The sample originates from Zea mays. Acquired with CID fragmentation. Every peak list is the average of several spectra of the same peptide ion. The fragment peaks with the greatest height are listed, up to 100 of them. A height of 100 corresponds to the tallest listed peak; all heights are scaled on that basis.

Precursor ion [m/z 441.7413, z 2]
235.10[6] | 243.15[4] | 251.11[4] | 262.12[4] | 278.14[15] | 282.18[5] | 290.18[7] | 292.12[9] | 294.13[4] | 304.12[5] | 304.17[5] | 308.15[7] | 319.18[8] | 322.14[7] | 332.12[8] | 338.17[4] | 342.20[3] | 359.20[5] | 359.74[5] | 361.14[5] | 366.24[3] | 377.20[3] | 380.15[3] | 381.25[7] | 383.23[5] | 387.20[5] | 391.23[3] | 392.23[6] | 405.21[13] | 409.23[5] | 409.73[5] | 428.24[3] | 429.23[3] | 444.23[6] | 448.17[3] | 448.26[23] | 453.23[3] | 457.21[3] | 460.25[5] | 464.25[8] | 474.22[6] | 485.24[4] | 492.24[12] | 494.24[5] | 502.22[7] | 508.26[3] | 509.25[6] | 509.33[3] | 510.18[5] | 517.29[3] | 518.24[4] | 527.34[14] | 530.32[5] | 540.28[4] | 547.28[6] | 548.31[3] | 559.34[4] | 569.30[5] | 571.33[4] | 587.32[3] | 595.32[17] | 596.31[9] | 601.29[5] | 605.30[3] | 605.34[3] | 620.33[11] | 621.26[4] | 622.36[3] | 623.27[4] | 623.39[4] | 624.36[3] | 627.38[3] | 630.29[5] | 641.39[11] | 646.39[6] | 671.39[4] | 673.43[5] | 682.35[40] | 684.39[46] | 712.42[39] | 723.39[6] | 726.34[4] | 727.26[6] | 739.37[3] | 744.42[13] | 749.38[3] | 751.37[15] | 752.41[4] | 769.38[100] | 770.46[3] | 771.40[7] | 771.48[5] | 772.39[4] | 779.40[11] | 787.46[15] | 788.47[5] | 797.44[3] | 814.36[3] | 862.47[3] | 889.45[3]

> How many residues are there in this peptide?
Its length is 8 residues.

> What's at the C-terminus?
Lysine, symbol K.

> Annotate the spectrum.
278.14: y2, 292.12: internal SFG, 304.12: internal SSF-H2O, 322.14: internal SSF, 391.23: y3, 405.21: internal SFGL, 448.26: y4, 464.25: a5, 474.22: b5-H2O, 492.24: b5, 587.32: b6-H2O, 595.32: y5, 605.34: b6, 682.35: y6, 751.37: y7-H2O, 769.38: y7

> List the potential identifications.
1) LSSFGLMK 0.99

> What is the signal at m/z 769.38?
Assignment for m/z 769.38: y7, i.e. the last 7 residues (SSFGLMK), charge 1+.

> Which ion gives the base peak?
Identity of m/z 769.38: y7 - the last 7 residues (SSFGLMK), charge 1+.